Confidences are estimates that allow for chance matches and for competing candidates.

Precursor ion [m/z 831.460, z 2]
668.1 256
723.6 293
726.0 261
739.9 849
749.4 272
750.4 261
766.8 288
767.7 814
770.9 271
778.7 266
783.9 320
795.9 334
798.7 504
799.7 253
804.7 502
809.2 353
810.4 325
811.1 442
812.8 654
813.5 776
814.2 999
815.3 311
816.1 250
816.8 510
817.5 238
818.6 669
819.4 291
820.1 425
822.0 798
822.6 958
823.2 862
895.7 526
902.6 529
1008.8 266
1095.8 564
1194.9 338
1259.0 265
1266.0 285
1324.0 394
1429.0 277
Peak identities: y6 (723.6), b7 (767.7), p-H2O 2+ (822.6), y8 (895.7), y9 (1008.8), y10 (1095.8), y11 (1194.9), b12 (1266.0), y12 (1324.0), b13 (1429.0)
Assignment: KPLEVSIGDNVLYSK, probability 99%
Modified residues: none; Share of listed intensity explained: 26%

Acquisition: This sample is of Selaginella moellendorffii origin. Experimental condition: run type: fraction series; material: green tissue; extract: native protein extract, size exclusion chromatography; fraction: SEC fraction 23. The peptides result from digestion with trypsin. These spectra were measured on Orbitrap Fusion Lumos. Expect fragment mass errors of up to 0.5 m/z.